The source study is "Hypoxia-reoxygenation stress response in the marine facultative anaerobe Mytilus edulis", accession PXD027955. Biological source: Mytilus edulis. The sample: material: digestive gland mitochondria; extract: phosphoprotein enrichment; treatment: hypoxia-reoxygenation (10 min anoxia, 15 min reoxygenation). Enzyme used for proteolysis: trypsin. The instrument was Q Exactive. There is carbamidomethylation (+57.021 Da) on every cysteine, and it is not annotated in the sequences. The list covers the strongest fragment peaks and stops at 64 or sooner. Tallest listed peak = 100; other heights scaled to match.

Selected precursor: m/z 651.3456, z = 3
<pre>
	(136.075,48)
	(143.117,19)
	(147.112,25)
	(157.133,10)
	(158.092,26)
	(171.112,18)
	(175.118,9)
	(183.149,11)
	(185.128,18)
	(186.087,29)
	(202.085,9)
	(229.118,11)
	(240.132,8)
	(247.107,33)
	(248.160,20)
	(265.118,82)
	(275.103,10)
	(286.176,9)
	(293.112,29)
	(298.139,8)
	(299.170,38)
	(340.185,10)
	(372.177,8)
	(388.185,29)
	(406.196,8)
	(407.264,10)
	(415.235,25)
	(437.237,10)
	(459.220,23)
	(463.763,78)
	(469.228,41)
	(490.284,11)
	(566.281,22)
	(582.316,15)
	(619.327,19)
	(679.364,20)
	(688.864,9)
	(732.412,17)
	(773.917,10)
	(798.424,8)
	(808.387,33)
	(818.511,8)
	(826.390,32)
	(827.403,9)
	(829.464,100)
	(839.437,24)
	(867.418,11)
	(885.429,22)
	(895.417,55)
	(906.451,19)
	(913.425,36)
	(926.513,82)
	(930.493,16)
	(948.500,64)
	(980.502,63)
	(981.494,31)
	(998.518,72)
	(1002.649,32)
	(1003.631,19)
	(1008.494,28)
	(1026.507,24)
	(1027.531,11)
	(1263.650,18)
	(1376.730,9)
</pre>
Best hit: EYIAVLDSLPPLEEITK, carrying a sodium ion in place of a proton (+21.982 Da) at an undetermined site 90%
Taxon: Mytilus edulis; Measured neutral mass: 1951.015 Da
Peak identities: 136.075 (imm Y) | 143.117 (int AV-CO) | 147.112 (y1) | 157.133 (int IA-CO) | 171.112 (int AV) | 185.128 (int IA) | 248.160 (y2) | 265.118 (a2) | 275.103 (b2-H2O) | 293.112 (b2) | 340.185 (int PLE) | 372.177 (int LEE) | 388.185 (b3-H2O) | 406.196 (b3) | 415.235 (y7++) | 437.237 (int PPLE) | 459.220 (b4-H2O) | 463.763 (y8++) | 469.228 (int PLEE) | 490.284 (y4) | 566.281 (int PPLEE) | 619.327 (y5) | 679.364 (int PPLEEI) | 688.864 (y12++) | 732.412 (y6) | 773.917 (y14++) | 808.387 (b7-H2O) | 826.390 (b7) | 829.464 (y7) | 885.429 (a8) | 895.417 (b8-H2O) | 913.425 (b8) | 926.513 (y8) | 998.518 (a9) | 1008.494 (b9-H2O) | 1026.507 (b9) | 1263.650 (y11) | 1376.730 (y12)